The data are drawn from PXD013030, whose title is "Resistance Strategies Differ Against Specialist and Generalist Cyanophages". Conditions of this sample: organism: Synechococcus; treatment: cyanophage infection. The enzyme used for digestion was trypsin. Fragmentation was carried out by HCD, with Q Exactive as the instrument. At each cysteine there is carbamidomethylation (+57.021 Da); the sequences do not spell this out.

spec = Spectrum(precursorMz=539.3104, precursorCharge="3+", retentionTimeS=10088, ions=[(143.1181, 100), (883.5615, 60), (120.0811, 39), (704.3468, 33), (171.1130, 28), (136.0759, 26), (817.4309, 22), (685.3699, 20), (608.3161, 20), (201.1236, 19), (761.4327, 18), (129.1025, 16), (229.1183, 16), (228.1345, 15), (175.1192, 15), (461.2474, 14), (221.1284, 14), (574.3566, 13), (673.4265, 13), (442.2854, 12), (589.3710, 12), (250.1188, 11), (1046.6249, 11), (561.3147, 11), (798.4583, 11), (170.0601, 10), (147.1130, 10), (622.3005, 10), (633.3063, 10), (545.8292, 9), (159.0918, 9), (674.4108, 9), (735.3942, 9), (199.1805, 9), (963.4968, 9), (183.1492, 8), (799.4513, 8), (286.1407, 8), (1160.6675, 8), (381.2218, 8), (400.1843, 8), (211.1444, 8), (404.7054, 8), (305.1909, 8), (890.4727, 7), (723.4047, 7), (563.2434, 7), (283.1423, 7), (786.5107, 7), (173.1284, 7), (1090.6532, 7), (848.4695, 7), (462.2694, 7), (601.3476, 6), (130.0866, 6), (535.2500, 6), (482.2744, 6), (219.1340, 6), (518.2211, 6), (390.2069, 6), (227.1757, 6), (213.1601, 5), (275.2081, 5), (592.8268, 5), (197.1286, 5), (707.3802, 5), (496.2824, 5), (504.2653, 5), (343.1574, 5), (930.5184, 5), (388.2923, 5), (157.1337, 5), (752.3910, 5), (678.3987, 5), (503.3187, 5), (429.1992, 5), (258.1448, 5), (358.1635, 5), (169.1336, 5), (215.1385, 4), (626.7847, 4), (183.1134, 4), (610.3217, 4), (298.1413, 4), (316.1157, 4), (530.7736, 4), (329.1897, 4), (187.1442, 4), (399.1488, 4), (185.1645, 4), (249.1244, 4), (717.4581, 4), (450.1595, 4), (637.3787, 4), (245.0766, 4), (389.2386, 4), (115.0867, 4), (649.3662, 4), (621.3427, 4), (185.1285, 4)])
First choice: GLGDINYPLVADLKK - 99%
Mods: none
Error: +7.0 ppm
Share of listed intensity explained: 37%
Bonds covered: 13 of 14
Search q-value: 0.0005
Observed mass: 1614.909 Da
Peptide ends: one end was not made by the enzyme
Peak assignments: 147.1130 [y1], 275.2081 [y2], 388.2923 [y3], 503.3187 [y4], 574.3566 [y5], 673.4265 [y6], 786.5107 [y7], 883.5615 [y8], 442.2854 [y8^2], 1046.6249 [y9], 1160.6675 [y10], 637.3787 [y11^2], 723.4047 [y13^2], 171.1130 [b2], 228.1345 [b3], 343.1574 [b4], 129.1025 [y1-H2O], 130.0866 [y1-NH3], 143.1181 [a2], 286.1407 [internal LGD], 400.1843 [internal GDIN], 136.0759 [Y immonium]